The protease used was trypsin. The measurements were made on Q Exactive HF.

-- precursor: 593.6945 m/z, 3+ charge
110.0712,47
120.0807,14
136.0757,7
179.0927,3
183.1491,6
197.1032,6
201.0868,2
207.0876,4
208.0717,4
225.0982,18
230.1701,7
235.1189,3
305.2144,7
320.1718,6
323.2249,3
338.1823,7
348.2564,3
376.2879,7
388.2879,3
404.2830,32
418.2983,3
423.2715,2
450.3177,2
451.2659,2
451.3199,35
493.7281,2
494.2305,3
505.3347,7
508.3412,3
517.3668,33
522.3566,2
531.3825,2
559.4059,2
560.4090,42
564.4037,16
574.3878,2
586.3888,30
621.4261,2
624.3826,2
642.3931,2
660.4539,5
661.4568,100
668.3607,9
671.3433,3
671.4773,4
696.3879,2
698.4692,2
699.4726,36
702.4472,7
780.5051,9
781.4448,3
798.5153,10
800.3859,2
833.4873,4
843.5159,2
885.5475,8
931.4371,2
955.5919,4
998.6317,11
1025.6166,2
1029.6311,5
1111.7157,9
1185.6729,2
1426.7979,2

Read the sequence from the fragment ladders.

With a charge of 3+, the precursor at m/z 593.6945 amounts to 1778.062 Da as a neutral molecule.

Series: y; read from: C-terminus; start: water plus a proton (19.018):
y1 451.3199: +432.3021 = K(+304.21)
y2 564.4037: +113.0838 = L/I
y3 661.4568: +97.0531 = P
y4 798.5153: +137.0585 = H
y5 885.5475: +87.0322 = S
y6 998.6317: +113.0842 = L/I
y7 1111.7157: +113.0840 = L/I
Between the last y ion and the whole peptide (MH+): 667.35 = a stretch of undetermined residues

The b series is read from the N-terminus and starts from a proton (1.007):
b1 404.2830: +403.2757 = V with the terminal +304.21
b2 517.3668: +113.0838 = L/I
b3 668.3607: +150.9939 = C(+47.98)
b4 781.4448: +113.0841 = L/I

The match is the peptide [+304.2071]-VIC[+47.9847]ILSHPIK[+304.2071]. Its calculated mass is 1778.062 Da. The steps do not tell L from I, so the letters chosen there are not shown by the ladders.

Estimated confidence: 90%
Peak labels:
y1+: 451.3199
y2+: 564.4037
y3+: 661.4568
y4+: 798.5153
y5+: 885.5475
y6+: 998.6317
y7+: 1111.7157
b1+: 404.2830
b2+: 517.3668
b3+: 668.3607
b4+: 781.4448
y4-H2O+: 780.5051
a1+: 376.2879
int(SH-CO): 197.1032
int(SH-H2O): 207.0876
int(SH): 225.0982
int(HP): 235.1189
int(LSH-H2O): 320.1718
int(LSH): 338.1823
int(ILSH): 451.2659
imm(H): 110.0712
tag ion: 305.2144